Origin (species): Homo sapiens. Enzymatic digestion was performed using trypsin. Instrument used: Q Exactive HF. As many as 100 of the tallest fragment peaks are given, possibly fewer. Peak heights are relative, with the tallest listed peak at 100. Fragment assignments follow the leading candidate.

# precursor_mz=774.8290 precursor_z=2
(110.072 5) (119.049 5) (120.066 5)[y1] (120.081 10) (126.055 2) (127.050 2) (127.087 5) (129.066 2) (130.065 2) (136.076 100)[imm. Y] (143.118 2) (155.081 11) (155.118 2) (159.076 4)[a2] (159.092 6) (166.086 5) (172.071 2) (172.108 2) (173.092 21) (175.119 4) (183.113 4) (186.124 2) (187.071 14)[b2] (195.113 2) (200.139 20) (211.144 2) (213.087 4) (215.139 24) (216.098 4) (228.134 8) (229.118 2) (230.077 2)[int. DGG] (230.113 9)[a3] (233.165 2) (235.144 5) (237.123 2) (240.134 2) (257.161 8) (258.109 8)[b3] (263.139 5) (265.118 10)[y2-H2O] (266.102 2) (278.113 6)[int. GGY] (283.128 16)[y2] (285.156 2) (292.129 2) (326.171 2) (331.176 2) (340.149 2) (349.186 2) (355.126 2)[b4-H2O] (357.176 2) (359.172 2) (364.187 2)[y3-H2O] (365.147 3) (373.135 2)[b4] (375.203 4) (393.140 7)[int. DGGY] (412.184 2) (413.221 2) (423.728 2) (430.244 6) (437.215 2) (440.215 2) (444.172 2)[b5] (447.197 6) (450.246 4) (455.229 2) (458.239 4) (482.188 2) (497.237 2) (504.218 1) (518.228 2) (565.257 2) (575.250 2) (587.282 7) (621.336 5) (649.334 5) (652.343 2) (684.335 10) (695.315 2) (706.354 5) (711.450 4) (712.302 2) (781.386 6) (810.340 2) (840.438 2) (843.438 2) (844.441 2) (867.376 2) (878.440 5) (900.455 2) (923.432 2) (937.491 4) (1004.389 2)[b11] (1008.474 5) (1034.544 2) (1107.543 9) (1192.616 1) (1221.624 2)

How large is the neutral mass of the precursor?
Computed: 1547.643 Da. Method: (m/z − 1.00728) × 2.

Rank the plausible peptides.
* GEADAMSLDGGYVYT | 99%

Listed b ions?
b2, b3, b4, b5 and b11.

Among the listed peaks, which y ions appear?
y1 and y2.